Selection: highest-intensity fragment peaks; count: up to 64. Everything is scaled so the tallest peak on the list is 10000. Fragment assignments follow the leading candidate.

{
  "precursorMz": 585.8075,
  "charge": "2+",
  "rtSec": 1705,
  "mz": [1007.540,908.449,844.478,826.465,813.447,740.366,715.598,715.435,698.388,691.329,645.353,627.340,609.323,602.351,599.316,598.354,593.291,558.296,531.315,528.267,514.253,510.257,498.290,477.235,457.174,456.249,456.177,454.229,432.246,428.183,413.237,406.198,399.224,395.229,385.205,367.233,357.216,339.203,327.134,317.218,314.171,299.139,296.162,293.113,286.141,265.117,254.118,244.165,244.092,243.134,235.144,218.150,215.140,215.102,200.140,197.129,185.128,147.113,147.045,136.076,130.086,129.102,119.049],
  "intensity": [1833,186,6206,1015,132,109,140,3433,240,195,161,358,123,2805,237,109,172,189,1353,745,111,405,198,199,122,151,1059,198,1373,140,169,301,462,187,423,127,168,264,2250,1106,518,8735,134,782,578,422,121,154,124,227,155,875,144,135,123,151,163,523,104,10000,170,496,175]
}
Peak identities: {"y1+": 147.113, "y2+": 218.150, "y3+": 317.218, "y4+": 432.246, "y5+": 531.315, "y6+": 602.351, "y7+": 715.435, "y8+": 844.478, "y9+": 1007.540, "b2+": 327.134, "b3+": 456.177, "y1-H2O+": 129.102, "y1-NH3+": 130.086, "y2-H2O+": 200.140, "y8-H2O+": 826.465, "a2+": 299.139, "a3+": 428.183, "LA internal": 185.128, "VD internal": 215.102, "EL-CO internal": 215.140, "EL internal": 243.134, "YE-CO internal": 265.117, "AVD internal": 286.141, "YE internal": 293.113, "ELA-H2O internal": 296.162, "ELA internal": 314.171, "LAVD internal": 399.224, "YEL internal": 406.198, "ELAV internal": 413.237, "YELA internal": 477.235, "imm(Y)": 136.076}
Sequence: YYELAVDVAK [confident, 99%]
Mods: none; Molecular formula: C55H83N11O17; Calculated monoisotopic mass: 1169.5968 Da; Backbone bonds with an ion: 9 of 9; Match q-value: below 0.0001; Source protein: Cytokinin riboside 5'-monophosphate phosphoribohydrolase (Celly_2781, F0RB21); Location: 56-65; Taxon: Cellulophaga lytica; Residues whose order the peaks leave open: none

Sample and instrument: Organisms in this study: Cellulophaga lytica and Pseudosulfitobacter pseudonitzschiae. The peptides come from proteins digested with trypsin. These are HCD spectra acquired on Orbitrap Exploris 480.